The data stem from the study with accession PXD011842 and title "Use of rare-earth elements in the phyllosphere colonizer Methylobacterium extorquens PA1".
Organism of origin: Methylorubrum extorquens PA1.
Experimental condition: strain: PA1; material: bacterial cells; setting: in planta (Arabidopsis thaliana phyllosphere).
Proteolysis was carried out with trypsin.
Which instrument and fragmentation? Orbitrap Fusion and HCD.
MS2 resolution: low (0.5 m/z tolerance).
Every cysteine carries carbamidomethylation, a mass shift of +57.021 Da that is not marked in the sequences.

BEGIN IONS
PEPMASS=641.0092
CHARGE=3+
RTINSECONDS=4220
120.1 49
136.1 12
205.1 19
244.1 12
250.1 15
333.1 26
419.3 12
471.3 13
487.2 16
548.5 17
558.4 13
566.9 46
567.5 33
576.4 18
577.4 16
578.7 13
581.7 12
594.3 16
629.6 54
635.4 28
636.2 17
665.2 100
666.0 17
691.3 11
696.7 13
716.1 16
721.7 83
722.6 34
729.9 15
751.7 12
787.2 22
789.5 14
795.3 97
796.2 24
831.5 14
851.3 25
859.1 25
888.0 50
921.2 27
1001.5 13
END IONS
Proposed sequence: FGQFLATRPDIVGMAAAR (0.99)
Cleavages seen: 8 of 17; Taxon: Methylorubrum extorquens; Precursor neutral mass: 1920.006 Da
Peaks accounted for:
Imm-F	120.1
b2	205.1
b3	333.1
b10-H2O++ or y6-H2O	558.4
b10++	567.5
y6	576.4
y11++	578.7
y12++	629.6
y13++	665.2
y14++	721.7
y15++	795.3
y16++	859.1